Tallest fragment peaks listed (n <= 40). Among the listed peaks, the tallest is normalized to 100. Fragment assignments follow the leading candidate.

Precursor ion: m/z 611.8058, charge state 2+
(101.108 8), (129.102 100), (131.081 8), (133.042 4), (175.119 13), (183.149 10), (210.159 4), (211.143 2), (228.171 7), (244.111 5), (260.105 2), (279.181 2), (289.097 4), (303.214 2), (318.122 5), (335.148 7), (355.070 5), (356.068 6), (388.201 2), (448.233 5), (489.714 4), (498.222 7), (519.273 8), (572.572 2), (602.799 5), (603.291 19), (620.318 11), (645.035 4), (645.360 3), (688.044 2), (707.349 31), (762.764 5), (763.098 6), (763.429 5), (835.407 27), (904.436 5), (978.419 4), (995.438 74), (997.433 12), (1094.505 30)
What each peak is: 101.108 -> a1, 133.042 -> C(cam) immonium, 175.119 -> y1, 210.159 -> b2-H2O, 211.143 -> b2-NH3, 228.171 -> b2, 260.105 -> int. VC[+57.0215], 289.097 -> int. C[+57.0215]Q, 318.122 -> y2-NH3, 335.148 -> y2, 388.201 -> b3, 448.233 -> y3, 489.714 -> y8-NH3(2+), 498.222 -> y8(2+), 519.273 -> y4, 602.799 -> precursor-H2O(2+), 603.291 -> b5, 620.318 -> y5, 707.349 -> y6, 835.407 -> y7, 978.419 -> y8-NH3, 995.438 -> y8, 1094.505 -> y9
Proposed sequence: KVC[+57.0215]QSTAIC[+57.0215]R
Match confidence: 0.99
Mass error: +1.0 ppm
Explained intensity: 61%
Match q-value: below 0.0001
Species: Nasonia vitripennis
Measured neutral mass: 1221.597 Da
Order not shown by the fragments: none

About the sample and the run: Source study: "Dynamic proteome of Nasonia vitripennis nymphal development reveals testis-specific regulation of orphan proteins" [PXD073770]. Organism(s): Nasonia vitripennis. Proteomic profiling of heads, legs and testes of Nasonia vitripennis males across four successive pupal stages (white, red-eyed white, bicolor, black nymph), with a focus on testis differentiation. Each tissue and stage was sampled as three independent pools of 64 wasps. Proteins were digested with trypsin. Analysis was carried out on Q Exactive HF.